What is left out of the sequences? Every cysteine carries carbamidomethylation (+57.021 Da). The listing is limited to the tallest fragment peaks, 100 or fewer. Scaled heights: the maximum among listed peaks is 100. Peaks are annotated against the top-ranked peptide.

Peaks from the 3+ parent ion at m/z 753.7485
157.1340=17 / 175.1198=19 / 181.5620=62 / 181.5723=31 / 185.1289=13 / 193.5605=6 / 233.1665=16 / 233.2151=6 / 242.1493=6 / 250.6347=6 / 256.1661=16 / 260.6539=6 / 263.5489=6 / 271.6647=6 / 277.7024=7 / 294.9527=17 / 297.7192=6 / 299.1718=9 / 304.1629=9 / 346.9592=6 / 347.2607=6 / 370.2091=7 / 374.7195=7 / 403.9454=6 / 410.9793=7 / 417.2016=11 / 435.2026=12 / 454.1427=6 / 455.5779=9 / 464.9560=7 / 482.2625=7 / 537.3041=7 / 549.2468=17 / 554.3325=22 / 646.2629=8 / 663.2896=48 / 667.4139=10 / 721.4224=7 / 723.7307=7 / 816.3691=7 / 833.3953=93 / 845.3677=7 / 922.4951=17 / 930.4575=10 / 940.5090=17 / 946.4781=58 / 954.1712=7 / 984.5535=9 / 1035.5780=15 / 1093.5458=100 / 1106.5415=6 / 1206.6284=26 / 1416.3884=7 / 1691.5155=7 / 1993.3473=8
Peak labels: [(175.1198, "y1 +R"), (304.1629, "y2 +E"), (435.2026, "y3 +M"), (549.2468, "y4 +N"), (663.2896, "y5 +N"), (833.3953, "y6 +K(ac)"), (417.2016, "y6^2+"), (946.4781, "y7 +I"), (1093.5458, "y8 +F"), (1206.6284, "y9 +I"), (185.1289, "b2 +LA"), (256.1661, "b3 +A"), (554.3325, "b6 +LNA"), (667.4139, "b7 +L"), (940.5090, "b10 +ADS"), (646.2629, "y5-NH3"), (816.3691, "y6-NH3"), (537.3041, "b6-NH3"), (721.4224, "b8-NH3"), (922.4951, "b10-H2O"), (1035.5780, "b11-H2O"), (157.1340, "a2"), (299.1718, "internal ALN"), (370.2091, "internal AALN")]
Peptide call: LAALNALADSLIFIK(ac)NNMER
Confidence: 99%
PTMs: acetylation on K15
Theoretical neutral mass: 2258.2093 Da
Bonds covered: 14 of 19
Order not fixed by the main ion series: L1-A2, L4-A6, A8-S10

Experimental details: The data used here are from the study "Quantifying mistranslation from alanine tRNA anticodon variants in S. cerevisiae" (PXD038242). Biological source: Saccharomyces cerevisiae. Sample conditions: material: cells; medium: medium lacking leucine and uracil. The proteins underwent trypsin digestion. Instrument and fragmentation method: Orbitrap Eclipse, HCD.